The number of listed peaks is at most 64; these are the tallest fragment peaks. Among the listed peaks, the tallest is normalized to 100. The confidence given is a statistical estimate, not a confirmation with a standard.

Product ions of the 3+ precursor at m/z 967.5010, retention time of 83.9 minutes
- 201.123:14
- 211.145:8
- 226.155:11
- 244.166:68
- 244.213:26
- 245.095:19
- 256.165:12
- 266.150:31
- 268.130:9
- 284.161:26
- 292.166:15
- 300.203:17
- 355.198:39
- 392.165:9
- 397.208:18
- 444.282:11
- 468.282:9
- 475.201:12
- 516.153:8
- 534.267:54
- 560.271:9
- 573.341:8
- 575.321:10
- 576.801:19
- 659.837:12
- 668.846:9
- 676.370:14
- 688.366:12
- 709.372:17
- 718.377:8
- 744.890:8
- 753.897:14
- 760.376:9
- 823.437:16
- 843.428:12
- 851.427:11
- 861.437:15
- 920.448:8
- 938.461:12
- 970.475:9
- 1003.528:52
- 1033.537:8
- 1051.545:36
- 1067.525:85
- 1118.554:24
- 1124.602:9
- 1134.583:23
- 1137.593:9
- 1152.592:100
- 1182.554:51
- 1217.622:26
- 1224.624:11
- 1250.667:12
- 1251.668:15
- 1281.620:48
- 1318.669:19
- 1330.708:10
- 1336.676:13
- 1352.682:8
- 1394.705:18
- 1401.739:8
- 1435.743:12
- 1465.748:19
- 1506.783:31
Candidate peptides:
* KYPLADYSLTPSVAIVDPM(+15.99)FTMSLPK (prob. 99%)
Elemental formula: C134H210N28O39S2; Precursor error: +2.1 ppm; Backbone bonds with an ion: 19 of 25; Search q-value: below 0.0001; Residues whose order the peaks leave open: K1-Y2, P3-A5, P11-S12, S23-L24, P25-K26
Peaks accounted for:
mz,ion
201.123,int SL
211.145,int PL
226.155,y2-H2O
244.166,y2
245.095,int PM(+15.99)
266.150,int PSV-H2O
284.161,int PSV
292.166,b2
355.198,int PSVA
392.165,int PM(+15.99)F
397.208,int PLAD
444.282,y4
468.282,int PSVAI
534.267,y9²⁺
560.271,int PLADY
573.341,b5
575.321,y5
576.801,b10²⁺
659.837,b12-H2O²⁺
668.846,b12²⁺
676.370,y6
688.366,b6
709.372,b13-H2O²⁺
718.377,b13²⁺
744.890,b14-H2O²⁺
753.897,b14²⁺
823.437,y7
851.427,b7
920.448,b8-H2O
938.461,b8
970.475,y8
1003.528,y9-CH4SO
1033.537,b9-H2O
1051.545,b9
1067.525,y9
1118.554,y10-CH4SO
1124.602,a10
1134.583,b10-H2O
1152.592,b10
1182.554,y10
1217.622,y11-CH4SO
1281.620,y11
1318.669,b12-H2O
1330.708,y12-CH4SO
1336.676,b12
1394.705,y12
1401.739,y13-CH4SO
1435.743,b13
1465.748,y13
1506.783,b14

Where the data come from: The sample was sourced from Entamoeba histolytica HM-1:IMSS. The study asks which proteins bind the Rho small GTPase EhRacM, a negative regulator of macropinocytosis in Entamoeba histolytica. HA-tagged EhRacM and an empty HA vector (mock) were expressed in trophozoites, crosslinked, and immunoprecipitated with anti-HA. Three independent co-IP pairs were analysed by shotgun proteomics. Sample conditions: strain: HM-1:IMSS; material: trophozoites; genotype: empty vector (pEhEx-HA mock); treatment: DSP crosslinking; medium: BIS medium; extract: anti-HA co-immunoprecipitation eluate. Digestion was done with trypsin. Analysis was carried out on Orbitrap Fusion Lumos.